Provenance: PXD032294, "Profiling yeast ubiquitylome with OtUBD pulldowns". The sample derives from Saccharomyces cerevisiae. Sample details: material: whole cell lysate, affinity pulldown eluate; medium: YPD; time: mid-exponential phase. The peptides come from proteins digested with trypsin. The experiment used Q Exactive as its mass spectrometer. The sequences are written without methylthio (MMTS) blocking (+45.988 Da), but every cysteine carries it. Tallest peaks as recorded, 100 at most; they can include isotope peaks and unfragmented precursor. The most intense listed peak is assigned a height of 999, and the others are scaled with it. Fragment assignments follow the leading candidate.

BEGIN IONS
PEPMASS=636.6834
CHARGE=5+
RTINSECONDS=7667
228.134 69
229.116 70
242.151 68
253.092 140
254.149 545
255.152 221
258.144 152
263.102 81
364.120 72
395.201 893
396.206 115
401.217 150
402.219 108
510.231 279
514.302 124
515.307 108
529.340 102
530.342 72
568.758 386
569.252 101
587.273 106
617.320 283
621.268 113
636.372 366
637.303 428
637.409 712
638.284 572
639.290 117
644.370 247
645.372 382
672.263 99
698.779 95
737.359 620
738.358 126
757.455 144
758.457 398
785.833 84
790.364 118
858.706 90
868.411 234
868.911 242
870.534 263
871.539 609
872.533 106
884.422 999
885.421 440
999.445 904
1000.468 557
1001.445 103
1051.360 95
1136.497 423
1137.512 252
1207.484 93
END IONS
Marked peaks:
| m/z | ion |
|---|---|
| 395.201 | y3 |
| 510.231 | y4 |
| 638.284 | y5 |
| 737.359 | y6 |
| 884.422 | y7 |
| 999.445 | y8 |
| 1136.497 | y9 |
| 568.758 | y9++ |
| 790.364 | y13++ |
| 868.411 | y15++ |
| 258.144 | b3 |
| 621.268 | y5-NH3 |
| 228.134 | VQ internal |
| 229.116 | VE internal |
| 242.151 | LQ internal |
| 253.092 | HD internal |
| 263.102 | DF internal |
| 396.206 | y3 iso1 |
| 639.290 | y5 iso1 |
| 738.358 | y6 iso1 |
| 868.911 | y15++ iso1 |
| 885.421 | y7 iso1 |
Possible sequences: {"TGVEGYHDEDGFHGVAMLQHDFVQDYGR": "very likely"}
Modifications: none
Monoisotopic mass: 3178.3839 Da
Matched intensity: 50%
Cleavages seen: 10 of 27
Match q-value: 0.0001
Protein match: Alpha-1,2-mannosyltransferase MNN2 (MNN2, P38069)
Measured neutral mass: 3178.381 Da
Stretches of unproven order: T1-V3, E4-H13, G14-V15, A16-Q19, Y26-R28